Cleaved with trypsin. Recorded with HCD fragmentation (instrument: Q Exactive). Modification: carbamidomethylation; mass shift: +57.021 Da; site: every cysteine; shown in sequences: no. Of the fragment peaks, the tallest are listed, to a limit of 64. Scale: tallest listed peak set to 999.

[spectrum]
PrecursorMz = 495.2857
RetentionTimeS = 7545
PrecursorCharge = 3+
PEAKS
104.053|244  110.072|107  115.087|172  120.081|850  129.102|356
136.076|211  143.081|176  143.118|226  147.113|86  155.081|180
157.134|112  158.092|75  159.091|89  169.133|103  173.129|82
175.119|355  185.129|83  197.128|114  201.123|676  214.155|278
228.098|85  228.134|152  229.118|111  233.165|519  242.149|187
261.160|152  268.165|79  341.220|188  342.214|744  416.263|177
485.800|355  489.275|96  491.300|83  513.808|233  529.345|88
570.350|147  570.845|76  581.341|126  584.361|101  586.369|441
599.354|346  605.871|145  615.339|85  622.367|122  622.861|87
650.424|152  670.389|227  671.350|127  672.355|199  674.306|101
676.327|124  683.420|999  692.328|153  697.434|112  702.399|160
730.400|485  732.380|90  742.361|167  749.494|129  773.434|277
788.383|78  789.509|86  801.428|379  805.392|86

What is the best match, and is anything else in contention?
{"RLIESMAPGIIQR": 0.99}

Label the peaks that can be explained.
683.420 [y(6)], 342.214 [y(6)^2], 730.400 [b(6)], 586.369 [y(5)], 801.428 [b(7)], 175.119 [y(1)], 599.354 [b(5)], 773.434 [a(7)], 104.053 [imm(M)], 416.263 [y(3)], 702.399 [a(6)], 581.341 [b(5)-H2O], 489.275 [prec-H2O^3], 529.345 [y(4)], 268.165 [internal PGI], 158.092 [y(1)-NH3]

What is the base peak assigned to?
m/z 683.420 is labelled y(6), which refers to the last 6 residues (PGIIQR), charge 1+.